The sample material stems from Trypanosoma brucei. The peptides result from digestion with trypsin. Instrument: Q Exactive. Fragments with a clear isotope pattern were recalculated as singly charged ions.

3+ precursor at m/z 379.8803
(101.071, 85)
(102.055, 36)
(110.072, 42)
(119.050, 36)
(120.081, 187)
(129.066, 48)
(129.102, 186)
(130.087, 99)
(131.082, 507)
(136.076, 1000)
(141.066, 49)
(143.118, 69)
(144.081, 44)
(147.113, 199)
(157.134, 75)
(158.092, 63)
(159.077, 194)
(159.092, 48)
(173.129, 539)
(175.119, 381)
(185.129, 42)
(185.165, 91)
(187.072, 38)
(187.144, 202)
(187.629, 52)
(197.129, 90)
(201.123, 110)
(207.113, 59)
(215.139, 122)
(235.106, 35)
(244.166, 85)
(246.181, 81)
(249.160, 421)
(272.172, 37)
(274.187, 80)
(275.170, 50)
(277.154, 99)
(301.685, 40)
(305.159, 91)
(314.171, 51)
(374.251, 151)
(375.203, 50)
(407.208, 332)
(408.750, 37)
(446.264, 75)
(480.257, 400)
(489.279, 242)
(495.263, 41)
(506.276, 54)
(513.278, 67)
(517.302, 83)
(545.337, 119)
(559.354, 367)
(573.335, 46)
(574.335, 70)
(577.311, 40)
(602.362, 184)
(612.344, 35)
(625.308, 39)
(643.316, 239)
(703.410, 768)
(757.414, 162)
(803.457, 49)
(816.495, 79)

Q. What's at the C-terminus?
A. Arginine (R).

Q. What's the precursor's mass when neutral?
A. Mass (neutral) 1136.619 Da, computed as (m/z − 1.00728) × 3.

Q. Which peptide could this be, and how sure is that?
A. SAYITLDAKR, secure

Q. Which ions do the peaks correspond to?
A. 175.119 y1; 374.251 y3; 187.629 y3^2; 489.279 y4; 602.362 y5; 301.685 y5^2; 703.410 y6; 816.495 y7; 408.750 y7^2; 159.077 b2; 158.092 y1-NH3; 141.066 b2-H2O; 131.082 a2; 136.076 immonium Y

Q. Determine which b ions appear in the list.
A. b2.

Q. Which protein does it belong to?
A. Putative enoyl-CoA reductase (ENCR, Q57ZC7), residues 53 to 62.

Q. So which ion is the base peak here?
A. The peak at m/z 136.076 is immonium Y: the immonium ion of tyrosine.